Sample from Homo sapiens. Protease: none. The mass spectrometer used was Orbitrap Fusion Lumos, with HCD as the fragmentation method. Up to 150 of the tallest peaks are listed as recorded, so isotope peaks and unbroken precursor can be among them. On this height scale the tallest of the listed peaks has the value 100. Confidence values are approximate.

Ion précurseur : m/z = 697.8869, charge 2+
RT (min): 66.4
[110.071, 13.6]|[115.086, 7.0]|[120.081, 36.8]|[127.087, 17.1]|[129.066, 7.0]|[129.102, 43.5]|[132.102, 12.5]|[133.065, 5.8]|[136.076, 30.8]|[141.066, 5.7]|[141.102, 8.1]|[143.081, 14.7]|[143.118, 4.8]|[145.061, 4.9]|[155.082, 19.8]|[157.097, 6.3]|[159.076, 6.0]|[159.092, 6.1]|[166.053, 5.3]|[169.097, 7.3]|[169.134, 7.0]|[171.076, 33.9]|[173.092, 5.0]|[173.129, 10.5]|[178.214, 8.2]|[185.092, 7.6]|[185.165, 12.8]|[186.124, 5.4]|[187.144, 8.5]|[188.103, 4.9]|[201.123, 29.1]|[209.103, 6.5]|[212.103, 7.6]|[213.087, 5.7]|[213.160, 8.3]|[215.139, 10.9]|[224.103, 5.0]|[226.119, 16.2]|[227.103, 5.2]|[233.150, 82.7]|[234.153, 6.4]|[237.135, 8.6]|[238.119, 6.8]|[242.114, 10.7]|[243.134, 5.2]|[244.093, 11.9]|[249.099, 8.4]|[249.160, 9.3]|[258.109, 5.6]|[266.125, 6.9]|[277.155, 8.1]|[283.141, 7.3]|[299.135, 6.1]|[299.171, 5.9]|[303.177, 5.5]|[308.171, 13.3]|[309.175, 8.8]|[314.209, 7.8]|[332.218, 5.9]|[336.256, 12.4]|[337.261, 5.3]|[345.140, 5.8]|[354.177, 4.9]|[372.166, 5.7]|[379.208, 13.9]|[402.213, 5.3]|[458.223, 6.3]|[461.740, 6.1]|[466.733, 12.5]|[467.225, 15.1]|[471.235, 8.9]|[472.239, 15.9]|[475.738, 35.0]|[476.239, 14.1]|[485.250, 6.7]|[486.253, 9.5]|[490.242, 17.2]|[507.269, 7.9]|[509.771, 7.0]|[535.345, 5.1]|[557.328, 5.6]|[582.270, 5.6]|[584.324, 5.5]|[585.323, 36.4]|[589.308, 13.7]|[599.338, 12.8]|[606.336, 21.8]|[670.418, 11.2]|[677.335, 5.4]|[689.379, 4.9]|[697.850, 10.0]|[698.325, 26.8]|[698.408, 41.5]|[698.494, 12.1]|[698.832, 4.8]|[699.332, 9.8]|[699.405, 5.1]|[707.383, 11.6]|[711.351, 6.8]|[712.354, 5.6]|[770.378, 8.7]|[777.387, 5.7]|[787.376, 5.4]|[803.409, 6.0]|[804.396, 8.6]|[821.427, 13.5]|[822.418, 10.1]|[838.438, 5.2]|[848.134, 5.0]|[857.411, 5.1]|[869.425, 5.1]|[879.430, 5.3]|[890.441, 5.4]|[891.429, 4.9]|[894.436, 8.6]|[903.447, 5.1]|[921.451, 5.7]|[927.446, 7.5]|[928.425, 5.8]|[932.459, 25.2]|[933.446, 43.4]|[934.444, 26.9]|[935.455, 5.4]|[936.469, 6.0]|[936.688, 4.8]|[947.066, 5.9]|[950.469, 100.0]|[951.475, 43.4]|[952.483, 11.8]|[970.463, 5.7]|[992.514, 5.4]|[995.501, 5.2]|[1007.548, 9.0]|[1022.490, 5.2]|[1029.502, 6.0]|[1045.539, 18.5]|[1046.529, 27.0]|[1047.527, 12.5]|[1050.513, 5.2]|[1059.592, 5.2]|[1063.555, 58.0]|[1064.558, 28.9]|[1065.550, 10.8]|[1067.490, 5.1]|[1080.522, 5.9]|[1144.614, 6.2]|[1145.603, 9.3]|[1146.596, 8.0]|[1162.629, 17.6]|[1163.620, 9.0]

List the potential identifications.
QHIQVTNEIVTL (0.99)

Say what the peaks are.
950.469 b8, 233.150 y2, 1063.555 b9, 933.446 b8-NH3, 951.475 b8 13C, 475.738 b8++, 201.123 int. VT, 1064.558 b9 13C, 1046.529 b9-NH3, 934.444 b8-NH3 13C, 932.459 b8-H2O, 606.336 b5, 1045.539 b9-H2O, 1162.629 b10, 490.242 b4-NH3, 467.225 b8-NH3++, 476.239 b8++ 13C, 379.208 b3, 589.308 b5-NH3, 110.071 imm(H), 821.427 b7, 185.165 int. IV-CO, 1047.527 b9-NH3 13C, 466.733 b8-H2O++, 132.102 y1, 244.093 int. NE, 952.483 b8 13C2, 707.383 b6, 215.139 y2-H2O, 173.129 int. VT-CO, 1145.603 b10-NH3, 804.396 b7-NH3, 249.099 b2-NH3, 213.160 int. IV, 507.269 b4, 314.209 y3-H2O, 266.125 b2, 234.153 y2 13C, 458.223 int. TNEI, 1144.614 b10-H2O, 803.409 b7-H2O, 332.218 y3, 345.140 int. TNE, 935.455 b8-NH3 13C2, 402.213 b7-H2O++, 243.134 int. EI, 689.379 p-NH3++